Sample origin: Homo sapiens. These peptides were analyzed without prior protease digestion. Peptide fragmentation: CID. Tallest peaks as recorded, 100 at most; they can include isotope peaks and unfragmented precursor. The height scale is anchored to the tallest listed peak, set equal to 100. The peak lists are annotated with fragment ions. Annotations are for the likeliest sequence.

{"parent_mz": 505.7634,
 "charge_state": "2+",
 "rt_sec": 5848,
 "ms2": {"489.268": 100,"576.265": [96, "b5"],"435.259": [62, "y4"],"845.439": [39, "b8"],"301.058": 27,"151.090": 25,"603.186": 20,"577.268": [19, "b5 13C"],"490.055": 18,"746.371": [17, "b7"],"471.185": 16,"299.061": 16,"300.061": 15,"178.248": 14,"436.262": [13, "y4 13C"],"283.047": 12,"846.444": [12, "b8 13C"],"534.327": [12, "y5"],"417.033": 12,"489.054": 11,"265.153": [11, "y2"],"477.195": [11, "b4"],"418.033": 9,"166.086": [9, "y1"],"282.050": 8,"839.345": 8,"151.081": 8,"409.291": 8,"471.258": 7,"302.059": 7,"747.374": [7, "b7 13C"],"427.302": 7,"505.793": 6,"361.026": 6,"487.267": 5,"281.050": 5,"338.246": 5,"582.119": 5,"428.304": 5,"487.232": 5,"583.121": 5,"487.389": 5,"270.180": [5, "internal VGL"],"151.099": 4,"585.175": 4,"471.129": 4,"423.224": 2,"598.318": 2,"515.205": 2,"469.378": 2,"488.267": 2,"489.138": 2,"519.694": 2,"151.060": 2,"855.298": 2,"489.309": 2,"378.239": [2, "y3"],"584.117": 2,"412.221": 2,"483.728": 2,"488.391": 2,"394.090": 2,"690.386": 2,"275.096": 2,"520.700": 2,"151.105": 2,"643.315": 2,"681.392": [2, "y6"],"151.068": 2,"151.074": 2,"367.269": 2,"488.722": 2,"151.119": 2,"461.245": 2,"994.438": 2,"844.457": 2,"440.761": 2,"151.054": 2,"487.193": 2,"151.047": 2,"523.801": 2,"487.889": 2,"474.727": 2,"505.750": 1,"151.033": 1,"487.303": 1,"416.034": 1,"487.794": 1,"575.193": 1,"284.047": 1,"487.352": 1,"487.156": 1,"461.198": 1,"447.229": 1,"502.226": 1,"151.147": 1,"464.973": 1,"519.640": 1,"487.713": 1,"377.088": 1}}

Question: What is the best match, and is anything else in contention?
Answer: AEEFVGLVF
Reliability: 0.99

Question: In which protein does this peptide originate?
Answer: Lysine-specific demethylase RSBN1L (RSBN1L, Q6PCB5), residues 381 to 389.

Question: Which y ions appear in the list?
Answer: y1, y2, y3, y4, y5 and y6.

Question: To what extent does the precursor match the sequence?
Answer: Taking 505.7633 as the calculated m/z, the error equals +0.2 ppm.